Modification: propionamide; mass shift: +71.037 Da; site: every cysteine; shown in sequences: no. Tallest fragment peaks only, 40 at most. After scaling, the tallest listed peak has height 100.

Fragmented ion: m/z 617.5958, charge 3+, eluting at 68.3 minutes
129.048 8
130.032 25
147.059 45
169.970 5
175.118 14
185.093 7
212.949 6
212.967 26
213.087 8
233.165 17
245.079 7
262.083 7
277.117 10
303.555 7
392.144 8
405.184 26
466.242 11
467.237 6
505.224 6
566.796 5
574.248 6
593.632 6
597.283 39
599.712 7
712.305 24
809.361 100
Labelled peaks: 175.118: y1 +R; 466.242: y3 +YQ; 597.283: y4 +M; 712.305: y5 +D; 809.361: y6 +P; 405.184: y6++; 505.224: b4; 233.165: a2; 185.093: internal-PD-CO; 213.087: internal-PD; 262.083: internal-SC; 277.117: internal-EF; 392.144: internal-DEF
ID: FLDEFESCPDMYQR, highly likely
PTMs: only the fixed ones
Chemical formula: C81H115N19O27S2
Monoisotopic mass: 1849.7651 Da
Precursor mass error: +0.2 ppm
Cleavages seen: 6 of 13
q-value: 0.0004
Measured neutral mass: 1849.766 Da
Order not fixed by the main ion series: F1-E4, F5-C8, Y12-Q13

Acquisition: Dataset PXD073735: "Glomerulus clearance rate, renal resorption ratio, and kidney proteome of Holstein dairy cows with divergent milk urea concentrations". The sample under study is from Bos taurus. Recorded for this sample: strain: German Holstein; material: kidney cortex and medulla; medium: total mixed ration, 15% crude protein. The peptides come from proteins digested with trypsin. The mass spectrometer was Q Exactive HF.